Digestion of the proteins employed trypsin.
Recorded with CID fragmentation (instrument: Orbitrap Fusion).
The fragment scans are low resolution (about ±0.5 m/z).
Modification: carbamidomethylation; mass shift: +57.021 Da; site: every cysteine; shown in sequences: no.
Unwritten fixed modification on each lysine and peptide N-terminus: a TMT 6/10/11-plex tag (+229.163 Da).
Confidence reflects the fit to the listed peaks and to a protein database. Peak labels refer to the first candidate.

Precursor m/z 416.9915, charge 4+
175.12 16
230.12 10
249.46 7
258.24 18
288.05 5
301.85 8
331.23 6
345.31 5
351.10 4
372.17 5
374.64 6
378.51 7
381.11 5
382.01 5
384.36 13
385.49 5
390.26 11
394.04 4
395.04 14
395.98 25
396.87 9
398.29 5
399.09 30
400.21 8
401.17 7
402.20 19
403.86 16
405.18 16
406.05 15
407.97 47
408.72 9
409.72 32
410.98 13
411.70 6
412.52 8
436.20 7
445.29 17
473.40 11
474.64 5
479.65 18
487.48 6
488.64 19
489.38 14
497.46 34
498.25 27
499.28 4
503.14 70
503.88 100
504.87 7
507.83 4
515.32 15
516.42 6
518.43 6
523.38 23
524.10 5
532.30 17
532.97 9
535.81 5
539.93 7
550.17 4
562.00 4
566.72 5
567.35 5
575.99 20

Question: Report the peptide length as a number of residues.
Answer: 12 residues long.

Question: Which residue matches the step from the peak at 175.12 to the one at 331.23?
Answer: Here the gap is 156.11, a match for arginine (R) with its residue mass of 156.10.

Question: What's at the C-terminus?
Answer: Arginine, R.

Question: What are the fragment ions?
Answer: 175.12 y1 +R, 331.23 y2 +R, 515.32 y4 +PS, 301.85 y5++ +S, 395.04 b4++, 445.29 b5++ +T, 532.30 b7++ +SS, 575.99 b8++ +S, 516.42 y4 M+1

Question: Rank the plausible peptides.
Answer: {"KGGSTSSSPSRR": 0.99}

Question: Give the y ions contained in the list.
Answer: y1, y2, y4 and y5.